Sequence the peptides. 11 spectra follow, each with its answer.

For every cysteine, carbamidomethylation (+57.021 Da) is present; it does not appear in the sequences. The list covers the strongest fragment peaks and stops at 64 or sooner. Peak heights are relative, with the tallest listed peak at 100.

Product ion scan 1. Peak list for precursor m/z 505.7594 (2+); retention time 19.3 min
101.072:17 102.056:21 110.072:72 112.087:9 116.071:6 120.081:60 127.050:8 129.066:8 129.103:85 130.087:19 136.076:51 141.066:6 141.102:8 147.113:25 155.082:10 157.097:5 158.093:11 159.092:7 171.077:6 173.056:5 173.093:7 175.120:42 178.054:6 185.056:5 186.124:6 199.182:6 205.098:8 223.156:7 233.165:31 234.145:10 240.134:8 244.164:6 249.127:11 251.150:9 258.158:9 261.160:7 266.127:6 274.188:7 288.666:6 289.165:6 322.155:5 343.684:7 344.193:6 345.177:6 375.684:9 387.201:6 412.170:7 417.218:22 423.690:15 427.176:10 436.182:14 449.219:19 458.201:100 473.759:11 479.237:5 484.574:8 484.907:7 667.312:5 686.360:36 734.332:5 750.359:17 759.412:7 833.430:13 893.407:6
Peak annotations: 102.056 = imm. E, 112.087 = imm. R-17, 120.081 = imm. F, 158.093 = y1-17, 175.120 = y1, 233.165 = a2, 258.158 = y2-64, 261.160 = b2, 322.155 = y2, 343.684 = y6-64^2, 375.684 = y6^2, 387.201 = y3-64, 417.218 = y7-64^2, 449.219 = y7^2, 473.759 = parent-64^2, 686.360 = y6-64, 750.359 = y6, 833.430 = y7-64
Assignment: IFGNKEM(ox)R - probable, 95%
Molecular formula: C43H71N13O13S; Calculated mass: 1009.5015 Da; Measured neutral mass: 1009.504 Da

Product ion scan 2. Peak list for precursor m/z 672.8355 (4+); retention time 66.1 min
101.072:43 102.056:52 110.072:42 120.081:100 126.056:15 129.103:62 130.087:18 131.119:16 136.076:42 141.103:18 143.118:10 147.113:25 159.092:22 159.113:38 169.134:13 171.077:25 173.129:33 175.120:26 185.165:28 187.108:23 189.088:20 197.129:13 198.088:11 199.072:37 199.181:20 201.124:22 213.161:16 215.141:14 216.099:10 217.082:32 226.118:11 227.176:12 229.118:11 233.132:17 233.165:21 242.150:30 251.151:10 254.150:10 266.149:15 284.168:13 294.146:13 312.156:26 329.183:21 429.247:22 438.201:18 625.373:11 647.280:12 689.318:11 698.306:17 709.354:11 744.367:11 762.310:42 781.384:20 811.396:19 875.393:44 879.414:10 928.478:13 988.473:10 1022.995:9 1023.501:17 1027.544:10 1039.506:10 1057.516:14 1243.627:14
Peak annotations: 101.072 = imm. Q, 102.056 = a1, 110.072 = imm. H, 129.103 = y1-18, 130.087 = y1-17, 147.113 = y1, 189.088 = a2, 199.072 = b2-18, 217.082 = b2, 284.168 = y2, 312.156 = b3-18, 329.183 = internal SLQ, 438.201 = y7^2, 647.280 = y5, 698.306 = y6-64, 744.367 = y19^3, 762.310 = y6, 811.396 = y7-64, 875.393 = y7, 988.473 = y8, 1022.995 = y17^2, 1023.501 = y17^2 isotope
Assignment: ESLQSVDVLREEVSEILDEM(ox)SHK - probable, 90%
Molecular formula: C112H186N30O44S; Calculated mass: 2687.2960 Da; Measured neutral mass: 2687.313 Da

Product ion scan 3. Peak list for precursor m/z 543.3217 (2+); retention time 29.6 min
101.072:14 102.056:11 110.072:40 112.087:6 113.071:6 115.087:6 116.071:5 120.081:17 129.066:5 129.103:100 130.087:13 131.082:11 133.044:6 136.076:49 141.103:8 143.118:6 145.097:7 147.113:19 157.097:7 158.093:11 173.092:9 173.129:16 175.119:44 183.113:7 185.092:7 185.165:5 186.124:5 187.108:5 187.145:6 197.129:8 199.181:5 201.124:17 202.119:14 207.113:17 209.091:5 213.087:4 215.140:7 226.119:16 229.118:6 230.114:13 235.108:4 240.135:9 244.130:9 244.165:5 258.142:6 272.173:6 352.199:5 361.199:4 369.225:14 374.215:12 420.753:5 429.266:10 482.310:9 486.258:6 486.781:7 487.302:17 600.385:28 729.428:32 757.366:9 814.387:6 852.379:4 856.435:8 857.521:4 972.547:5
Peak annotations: 101.072 = imm. Q, 102.056 = imm. E, 112.087 = imm. R-17, 158.093 = y1-17, 175.119 = y1, 201.124 = a2, 229.118 = b2, 374.215 = y3, 420.753 = y7-17^2, 429.266 = y7^2, 486.258 = b4, 486.781 = y8^2, 487.302 = y4, 600.385 = y5, 729.428 = y6, 857.521 = y7, 972.547 = y8
Assignment: LDKELLAQR - secure, 99%
Molecular formula: C47H84N14O15; Calculated mass: 1084.6241 Da; Measured neutral mass: 1084.629 Da

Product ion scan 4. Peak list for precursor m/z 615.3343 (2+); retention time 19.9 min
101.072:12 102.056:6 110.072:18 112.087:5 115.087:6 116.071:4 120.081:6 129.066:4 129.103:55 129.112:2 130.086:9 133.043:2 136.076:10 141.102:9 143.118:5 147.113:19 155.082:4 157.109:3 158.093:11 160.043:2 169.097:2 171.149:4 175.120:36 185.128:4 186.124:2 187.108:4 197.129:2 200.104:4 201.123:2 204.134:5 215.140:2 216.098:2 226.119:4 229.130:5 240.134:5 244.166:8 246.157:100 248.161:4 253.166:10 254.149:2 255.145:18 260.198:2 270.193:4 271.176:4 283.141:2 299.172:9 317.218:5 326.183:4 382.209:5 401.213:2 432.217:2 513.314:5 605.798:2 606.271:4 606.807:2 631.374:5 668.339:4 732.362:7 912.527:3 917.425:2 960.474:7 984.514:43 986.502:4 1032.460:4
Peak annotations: 101.072 = imm. Q, 102.056 = imm. E, 112.087 = imm. R-17, 129.112 = imm. R, 157.109 = y1-18, 158.093 = y1-17, 175.120 = y1, 200.104 = internal AQ, 229.130 = y2-17, 246.157 = y2, 253.166 = b2-17, 270.193 = b2, 299.172 = internal VAQ, 382.209 = b3-17, 432.217 = y4, 732.362 = y7, 960.474 = y9, 984.514 = b9
Assignment: IREVAQTADAR - secure, 99%
Molecular formula: C50H88N18O18; Calculated mass: 1228.6524 Da; Measured neutral mass: 1228.654 Da

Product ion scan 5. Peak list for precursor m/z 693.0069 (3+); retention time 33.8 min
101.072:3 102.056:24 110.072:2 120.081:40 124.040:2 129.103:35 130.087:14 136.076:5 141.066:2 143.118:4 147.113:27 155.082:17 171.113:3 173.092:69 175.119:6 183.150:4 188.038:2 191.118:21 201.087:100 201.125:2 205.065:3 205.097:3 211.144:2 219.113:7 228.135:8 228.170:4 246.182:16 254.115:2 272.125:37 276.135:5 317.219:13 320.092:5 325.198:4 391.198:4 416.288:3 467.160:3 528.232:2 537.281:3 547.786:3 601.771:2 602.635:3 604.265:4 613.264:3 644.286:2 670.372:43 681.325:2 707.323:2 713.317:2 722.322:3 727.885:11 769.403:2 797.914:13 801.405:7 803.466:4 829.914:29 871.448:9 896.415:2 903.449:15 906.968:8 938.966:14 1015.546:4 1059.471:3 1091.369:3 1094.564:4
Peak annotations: 101.072 = imm. Q, 102.056 = imm. E, 120.081 = imm. F, 129.103 = y1-18, 130.087 = y1-17, 143.118 = internal VA-28, 147.113 = y1, 171.113 = internal VA, 173.092 = a2, 191.118 = internal AF-28, 201.087 = b2, 201.125 = internal TV, 205.065 = internal GM(ox), 205.097 = internal FG, 219.113 = internal AF, 228.170 = y2-18, 246.182 = y2, 254.115 = b3-18, 272.125 = b3, 276.135 = internal AFG, 317.219 = y3, 320.092 = internal GM(ox)D, 325.198 = internal PAR, 416.288 = y4, 467.160 = internal FGM(ox)D, 537.281 = internal PARPD, 602.635 = y17^3, 670.372 = y13^2, 727.885 = y14^2, 769.403 = y15-64^2, 797.914 = y16-64^2, 801.405 = y15^2, 803.466 = y8, 829.914 = y16^2, 871.448 = y17-64^2, 903.449 = y17^2, 906.968 = y18-64^2, 938.966 = y18^2, 1015.546 = y10
Assignment: AEAFGM(ox)DPARPDQASTVAVK - secure, 99%
Molecular formula: C88H141N25O31S; Calculated mass: 2075.9946 Da; Measured neutral mass: 2075.999 Da

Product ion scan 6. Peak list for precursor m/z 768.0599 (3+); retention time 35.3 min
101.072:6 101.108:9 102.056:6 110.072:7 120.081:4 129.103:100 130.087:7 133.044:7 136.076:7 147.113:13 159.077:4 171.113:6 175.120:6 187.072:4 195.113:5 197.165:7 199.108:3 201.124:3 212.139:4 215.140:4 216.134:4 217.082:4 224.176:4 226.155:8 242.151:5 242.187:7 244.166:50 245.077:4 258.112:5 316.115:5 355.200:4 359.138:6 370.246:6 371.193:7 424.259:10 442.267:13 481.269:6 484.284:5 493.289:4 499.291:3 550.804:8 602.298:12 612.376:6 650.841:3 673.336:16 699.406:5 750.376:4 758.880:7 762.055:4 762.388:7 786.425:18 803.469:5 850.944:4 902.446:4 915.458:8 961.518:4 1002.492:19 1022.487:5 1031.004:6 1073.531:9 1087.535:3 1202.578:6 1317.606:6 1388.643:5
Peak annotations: 101.072 = imm. Q, 101.108 = a1, 102.056 = imm. E, 129.103 = y1-18, 130.087 = y1-17, 133.044 = imm. C(cam), 147.113 = y1, 159.077 = internal AS, 171.113 = internal PT-28, 187.072 = internal AD, 199.108 = internal PT, 201.124 = internal LS, 216.134 = internal SK, 217.082 = internal SE, 224.176 = b2-18, 226.155 = y2-18, 242.151 = internal LQ, 242.187 = b2, 244.166 = y2, 245.077 = internal DE, 316.115 = internal ADE, 359.138 = internal CPT, 370.246 = b3, 371.193 = internal LQE, 424.259 = y4-18, 442.267 = y4, 484.284 = b9-18^2, 493.289 = b9^2, 499.291 = b4, 550.804 = b10^2, 602.298 = y5, 612.376 = b5, 650.841 = b12^2, 673.336 = y6, 699.406 = b6, 750.376 = b14-17^2, 758.880 = b14^2, 762.055 = parent-18^3, 762.388 = parent-17^3, 850.944 = b16^2, 902.446 = y17^2, 915.458 = y8, 1002.492 = y9, 1022.487 = y19-17^2, 1031.004 = y19^2, 1073.531 = y10, 1087.535 = y20^2, 1202.578 = y11, 1317.606 = y12, 1388.643 = y13
Assignment: KLQELSSKADEASELACPTPK - secure, 99%
Molecular formula: C97H164N26O36S; Calculated mass: 2301.1522 Da; Measured neutral mass: 2301.158 Da

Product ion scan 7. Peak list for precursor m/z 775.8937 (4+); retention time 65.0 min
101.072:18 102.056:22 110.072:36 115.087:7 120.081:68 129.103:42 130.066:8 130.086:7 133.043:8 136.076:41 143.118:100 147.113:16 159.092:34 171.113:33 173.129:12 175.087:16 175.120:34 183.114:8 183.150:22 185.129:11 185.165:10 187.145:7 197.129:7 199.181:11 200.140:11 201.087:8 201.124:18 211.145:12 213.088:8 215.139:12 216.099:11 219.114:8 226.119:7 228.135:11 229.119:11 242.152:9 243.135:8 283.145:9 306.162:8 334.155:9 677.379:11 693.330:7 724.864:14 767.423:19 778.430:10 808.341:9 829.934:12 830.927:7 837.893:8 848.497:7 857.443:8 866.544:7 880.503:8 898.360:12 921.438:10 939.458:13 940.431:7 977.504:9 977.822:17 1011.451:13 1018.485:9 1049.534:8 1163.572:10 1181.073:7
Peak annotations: 102.056 = imm. E, 110.072 = imm. H, 136.076 = imm. Y, 143.118 = a2, 159.092 = imm. W, 171.113 = b2, 175.120 = y1, 693.330 = y5, 724.864 = y11^2, 829.934 = y13^2, 857.443 = y7-64, 921.438 = y7, 1049.534 = y8, 1163.572 = y9
Assignment: AVDDLNLHSYSNLPIWVNKLDM(ox)EIER - probable, 90%
Molecular formula: C137H214N36O44S; Calculated mass: 3099.5335 Da; Measured neutral mass: 3099.546 Da

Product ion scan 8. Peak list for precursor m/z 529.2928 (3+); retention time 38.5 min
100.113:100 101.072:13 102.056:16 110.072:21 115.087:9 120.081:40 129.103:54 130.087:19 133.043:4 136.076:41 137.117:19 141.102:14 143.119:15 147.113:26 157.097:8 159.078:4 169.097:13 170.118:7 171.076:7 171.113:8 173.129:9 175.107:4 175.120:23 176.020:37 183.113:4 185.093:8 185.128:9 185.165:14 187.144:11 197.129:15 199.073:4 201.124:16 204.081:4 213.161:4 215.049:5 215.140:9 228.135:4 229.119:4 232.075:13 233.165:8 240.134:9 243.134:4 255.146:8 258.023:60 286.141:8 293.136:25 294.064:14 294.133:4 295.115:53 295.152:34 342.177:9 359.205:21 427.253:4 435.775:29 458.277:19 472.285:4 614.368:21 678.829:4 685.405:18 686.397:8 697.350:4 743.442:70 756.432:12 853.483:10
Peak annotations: 175.107 = a2, 175.120 = y1, 185.093 = b2-18, 286.141 = b3-18, 342.177 = y3-17, 359.205 = y3, 427.253 = y9^2, 458.277 = y4, 614.368 = y6, 685.405 = y7, 756.432 = y8, 853.483 = y9
Assignment: TTTLSGTAPAAGVVPSR - probable, 90%
Molecular formula: C67H116N20O24; Calculated mass: 1584.8471 Da; Measured neutral mass: 1584.857 Da

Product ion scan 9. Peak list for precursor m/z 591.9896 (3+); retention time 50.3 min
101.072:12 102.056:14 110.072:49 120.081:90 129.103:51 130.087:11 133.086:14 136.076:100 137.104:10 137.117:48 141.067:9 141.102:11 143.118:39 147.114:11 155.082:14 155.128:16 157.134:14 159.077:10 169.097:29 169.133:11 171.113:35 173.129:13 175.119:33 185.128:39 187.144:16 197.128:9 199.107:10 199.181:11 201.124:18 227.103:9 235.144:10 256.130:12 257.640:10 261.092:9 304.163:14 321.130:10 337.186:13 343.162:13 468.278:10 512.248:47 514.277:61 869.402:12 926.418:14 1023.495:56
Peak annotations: 101.072 = imm. Q, 102.056 = imm. E, 143.118 = a2, 171.113 = b2, 175.119 = y1, 256.130 = internal PAS, 257.640 = y5^2, 512.248 = y10^2, 514.277 = y5, 869.402 = y8, 926.418 = y9, 1023.495 = y10
Assignment: VAIPASVLPGPEEPGGQR - probable, 90%
Molecular formula: C78H128N22O25; Calculated mass: 1772.9421 Da; Measured neutral mass: 1772.947 Da

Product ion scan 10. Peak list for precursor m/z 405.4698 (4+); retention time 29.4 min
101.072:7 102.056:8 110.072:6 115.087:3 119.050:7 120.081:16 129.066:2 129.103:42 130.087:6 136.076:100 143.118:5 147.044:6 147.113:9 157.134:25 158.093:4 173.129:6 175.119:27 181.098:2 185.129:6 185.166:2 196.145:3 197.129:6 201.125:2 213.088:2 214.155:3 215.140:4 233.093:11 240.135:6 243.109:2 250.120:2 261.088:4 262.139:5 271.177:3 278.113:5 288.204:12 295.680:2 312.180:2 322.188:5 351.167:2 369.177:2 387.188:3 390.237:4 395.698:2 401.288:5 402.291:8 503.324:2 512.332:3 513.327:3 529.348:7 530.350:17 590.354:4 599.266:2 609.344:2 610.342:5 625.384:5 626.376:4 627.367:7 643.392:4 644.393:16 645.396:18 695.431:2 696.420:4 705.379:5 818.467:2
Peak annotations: 102.056 = imm. E, 129.103 = y1-18, 130.087 = y1-17, 147.113 = y1, 157.134 = a2, 185.129 = b2, 262.139 = y2, 295.680 = y5^2, 390.237 = y3, 503.324 = y4, 590.354 = y5, 705.379 = y6, 818.467 = y7
Assignment: AIEKETELDSLKDK - probable, 90%
Molecular formula: C69H119N17O27; Calculated mass: 1617.8461 Da; Measured neutral mass: 1617.850 Da

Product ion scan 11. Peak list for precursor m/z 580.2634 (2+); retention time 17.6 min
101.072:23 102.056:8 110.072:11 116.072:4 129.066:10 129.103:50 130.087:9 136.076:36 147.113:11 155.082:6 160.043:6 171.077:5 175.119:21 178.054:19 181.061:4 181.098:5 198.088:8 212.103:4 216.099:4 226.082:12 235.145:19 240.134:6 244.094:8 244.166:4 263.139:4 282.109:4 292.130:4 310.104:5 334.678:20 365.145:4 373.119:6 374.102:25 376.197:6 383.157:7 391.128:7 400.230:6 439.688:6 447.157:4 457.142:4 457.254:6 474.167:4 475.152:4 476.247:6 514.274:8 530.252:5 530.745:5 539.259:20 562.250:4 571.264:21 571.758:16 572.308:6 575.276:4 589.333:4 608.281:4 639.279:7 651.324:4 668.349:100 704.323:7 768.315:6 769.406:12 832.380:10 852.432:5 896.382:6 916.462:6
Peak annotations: 101.072 = a1, 129.066 = internal GA, 155.082 = internal PG, 175.119 = y1, 212.103 = internal PGG, 216.099 = a2, 226.082 = b2-18, 244.094 = b2, 334.678 = y8^2, 373.119 = b3-18, 374.102 = b3-17, 376.197 = y9-18^2, 391.128 = b3, 400.230 = y4, 457.254 = y5, 474.167 = b4-18, 475.152 = b4-17, 514.274 = y6, 571.264 = parent-18^2, 639.279 = b7-64, 651.324 = y8-17, 668.349 = y8, 769.406 = y9, 852.432 = y10-64
Assignment: QDM(ox)TPGGGPGAR - secure, 99%
Molecular formula: C45H74N16O18S; Calculated mass: 1158.5088 Da; Measured neutral mass: 1158.512 Da

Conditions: Sample details: organism: Homo sapiens; hepatitis C virus; strain: Huh7.5; material: cell lysate streptavidin pull-down; extract: biotinylated proteins, streptavidin enrichment, in-gel trypsin digest. Protease used: trypsin. How were the spectra acquired? On Q Exactive, using HCD.